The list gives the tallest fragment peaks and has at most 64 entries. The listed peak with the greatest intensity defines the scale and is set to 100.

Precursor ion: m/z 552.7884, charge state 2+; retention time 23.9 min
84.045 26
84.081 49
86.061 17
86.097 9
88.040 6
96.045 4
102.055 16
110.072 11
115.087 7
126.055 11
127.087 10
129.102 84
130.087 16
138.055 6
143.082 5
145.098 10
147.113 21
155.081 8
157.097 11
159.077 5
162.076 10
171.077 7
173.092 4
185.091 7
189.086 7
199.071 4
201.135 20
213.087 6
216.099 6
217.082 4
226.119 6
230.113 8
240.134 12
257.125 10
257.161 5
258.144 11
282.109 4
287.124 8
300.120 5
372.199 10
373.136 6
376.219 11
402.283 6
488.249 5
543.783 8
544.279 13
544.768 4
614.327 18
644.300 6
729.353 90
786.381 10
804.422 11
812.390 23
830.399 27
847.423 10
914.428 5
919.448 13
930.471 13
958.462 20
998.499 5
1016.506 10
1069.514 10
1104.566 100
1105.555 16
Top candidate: SQRIEDTQK 99%
Mods: none; Calculated monoisotopic mass: 1103.5571 Da; Precursor error: +4.7 ppm; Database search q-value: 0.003; From protein: Dentin sialophosphoprotein (DSPP, Q9NZW4); Protein's organism: Homo sapiens; Measured neutral mass: 1103.562 Da; Residues the ladder does not order: S1-Q2, I4-E5
Annotation: immonium E-H2O 84.05 | immonium K-NH3 84.08 | immonium L/I 86.10 | immonium D 88.04 | immonium E 102.06 | y1-H2O 129.10 | y1-NH3 130.09 | y1 147.11 | b2-NH3 199.07 | b2 216.10 | y2-H2O 257.16 | y2-NH3 258.14 | b3 372.20 | y3 376.22 | precursor-H2O++ 543.78 | precursor-NH3++ 544.28 | b5 614.33 | b6 729.35 | b7-H2O 812.39 | b7 830.40 | b8 958.46 | precursor 1104.57

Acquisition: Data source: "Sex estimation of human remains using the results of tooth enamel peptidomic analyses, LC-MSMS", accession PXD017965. The material is from Homo sapiens. Conditions of this sample: material: tooth enamel (archaeological remains). Undigested sample; no protease applied. The mass spectrometer used for acquisition was Q Exactive.